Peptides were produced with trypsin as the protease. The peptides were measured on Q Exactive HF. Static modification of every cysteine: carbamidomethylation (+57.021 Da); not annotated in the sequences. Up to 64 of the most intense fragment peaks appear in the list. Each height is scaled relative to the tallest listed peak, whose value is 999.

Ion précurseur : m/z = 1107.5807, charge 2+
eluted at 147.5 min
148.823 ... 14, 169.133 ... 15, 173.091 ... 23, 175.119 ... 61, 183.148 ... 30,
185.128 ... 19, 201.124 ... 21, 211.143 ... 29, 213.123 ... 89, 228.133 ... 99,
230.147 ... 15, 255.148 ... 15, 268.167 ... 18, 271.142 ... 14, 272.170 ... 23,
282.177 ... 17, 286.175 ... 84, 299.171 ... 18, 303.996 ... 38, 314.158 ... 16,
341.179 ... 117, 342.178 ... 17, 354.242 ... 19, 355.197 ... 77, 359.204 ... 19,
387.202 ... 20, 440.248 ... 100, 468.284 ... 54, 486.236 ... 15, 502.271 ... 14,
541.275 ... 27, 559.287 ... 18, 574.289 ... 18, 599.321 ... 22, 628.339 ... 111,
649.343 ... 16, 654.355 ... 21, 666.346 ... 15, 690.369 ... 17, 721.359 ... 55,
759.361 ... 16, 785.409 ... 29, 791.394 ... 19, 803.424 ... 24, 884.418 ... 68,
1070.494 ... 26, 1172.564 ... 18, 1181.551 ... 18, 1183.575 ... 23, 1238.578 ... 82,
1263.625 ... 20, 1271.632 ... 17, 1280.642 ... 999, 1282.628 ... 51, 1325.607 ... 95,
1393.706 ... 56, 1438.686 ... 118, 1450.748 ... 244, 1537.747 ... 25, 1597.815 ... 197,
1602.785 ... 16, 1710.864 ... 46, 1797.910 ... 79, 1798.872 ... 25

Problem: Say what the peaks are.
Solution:
1280.64,y10
1450.75,y12
1597.82,y13
286.18,b3
1797.91,y15
884.42,y7
175.12,y1
1393.71,y11
721.36,y6
1710.86,y14
183.15,int IP-CO
211.14,int IP
1070.49,y8
803.42,b8-H2O
1183.58,y9
272.17,y2
173.09,b2
599.32,b6-H2O
201.12,int SL
1263.63,y10-NH3
359.20,y3
185.13,int AL
574.29,y5
268.17,b3-H2O
342.18,y3-NH3
486.24,b5-H2O
255.15,y2-NH3

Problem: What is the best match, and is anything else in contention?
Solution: TALMSLFGIPLWYFSQSPR
Est. probability: 0.99
Could also be: none